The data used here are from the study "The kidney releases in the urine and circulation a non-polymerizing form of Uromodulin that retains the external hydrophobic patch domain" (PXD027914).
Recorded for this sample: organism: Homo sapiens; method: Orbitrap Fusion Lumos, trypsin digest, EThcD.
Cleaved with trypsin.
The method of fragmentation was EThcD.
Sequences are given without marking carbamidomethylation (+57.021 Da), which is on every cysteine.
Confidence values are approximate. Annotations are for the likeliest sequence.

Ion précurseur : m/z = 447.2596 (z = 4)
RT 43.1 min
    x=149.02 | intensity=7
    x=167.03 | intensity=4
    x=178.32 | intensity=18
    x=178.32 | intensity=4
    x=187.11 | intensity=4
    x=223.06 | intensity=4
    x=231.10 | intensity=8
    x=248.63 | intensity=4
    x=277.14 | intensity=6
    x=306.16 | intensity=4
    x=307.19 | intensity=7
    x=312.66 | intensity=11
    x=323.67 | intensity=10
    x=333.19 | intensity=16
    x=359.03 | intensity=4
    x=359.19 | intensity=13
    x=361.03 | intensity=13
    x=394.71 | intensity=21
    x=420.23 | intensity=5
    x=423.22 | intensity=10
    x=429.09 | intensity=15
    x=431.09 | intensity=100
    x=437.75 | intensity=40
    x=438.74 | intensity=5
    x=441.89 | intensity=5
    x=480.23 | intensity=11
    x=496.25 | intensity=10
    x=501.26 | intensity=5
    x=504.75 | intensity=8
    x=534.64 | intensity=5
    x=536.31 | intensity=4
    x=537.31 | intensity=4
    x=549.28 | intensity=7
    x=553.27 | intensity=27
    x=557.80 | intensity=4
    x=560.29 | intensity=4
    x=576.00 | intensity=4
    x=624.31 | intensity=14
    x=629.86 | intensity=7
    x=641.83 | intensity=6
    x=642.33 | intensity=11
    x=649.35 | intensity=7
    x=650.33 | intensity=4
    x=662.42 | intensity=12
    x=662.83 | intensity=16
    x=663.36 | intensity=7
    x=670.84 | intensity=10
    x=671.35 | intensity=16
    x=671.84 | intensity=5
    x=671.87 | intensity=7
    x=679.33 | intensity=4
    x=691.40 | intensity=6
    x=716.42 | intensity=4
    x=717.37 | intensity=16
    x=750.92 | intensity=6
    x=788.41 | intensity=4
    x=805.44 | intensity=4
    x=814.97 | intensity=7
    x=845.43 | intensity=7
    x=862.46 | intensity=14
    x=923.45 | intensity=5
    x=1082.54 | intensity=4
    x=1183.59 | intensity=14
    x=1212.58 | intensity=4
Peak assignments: 534.64 (y14+++), 536.31 (z9++), 691.40 (z12++), 716.42 (c7+), 629.86 (c12++), 750.92 (c14++), 814.97 (c15++)
Interpretation: IAGFRPGKVPMSEIKR (confidence 0.90)
Mods: none
Formula: C80H136N24O20S
Monoisotopic mass: 1785.0083 Da
Bond coverage: 6 of 15
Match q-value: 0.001
Measured neutral mass: 1785.009 Da
Order taken from the database: I1-A2, G3-F4, R5-G7, K8-S12, E13-I14
Probable second peptide in the scan: KCLFPAAGYGTR/3 at m/z 447.56, with 333.19 (y3+), 496.25 (y4+), 549.28 (b4+), 553.27 (y5+), 624.31 (y6+), 717.37 (b6+), 788.41 (b7+), 845.43 (b8+), 1212.58 (y11+)